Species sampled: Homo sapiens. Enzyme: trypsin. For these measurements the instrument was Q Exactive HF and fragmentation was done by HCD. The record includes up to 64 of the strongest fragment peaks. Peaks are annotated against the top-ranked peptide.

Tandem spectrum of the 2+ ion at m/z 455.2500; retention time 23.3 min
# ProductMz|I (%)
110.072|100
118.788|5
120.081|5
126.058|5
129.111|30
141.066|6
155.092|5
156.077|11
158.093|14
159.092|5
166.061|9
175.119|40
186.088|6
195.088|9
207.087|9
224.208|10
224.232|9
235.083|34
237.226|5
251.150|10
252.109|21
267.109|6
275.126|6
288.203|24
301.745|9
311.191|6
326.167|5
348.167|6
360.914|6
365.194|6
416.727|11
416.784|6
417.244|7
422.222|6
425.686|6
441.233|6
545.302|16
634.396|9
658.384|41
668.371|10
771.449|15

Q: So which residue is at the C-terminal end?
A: The residue is arginine (R).

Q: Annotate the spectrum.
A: 110.072 is H immonium; 158.093 is y(1)-NH3; 175.119 is y(1); 235.083 is b(2)-NH3; 251.150 is HL internal; 252.109 is b(2); 288.203 is y(2); 348.167 is b(3)-NH3; 365.194 is b(3); 417.244 is y(3); 545.302 is y(4); 658.384 is y(5)

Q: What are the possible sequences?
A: NHLQEIR
Estimated confidence: 99%

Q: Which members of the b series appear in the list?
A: b2 and b3.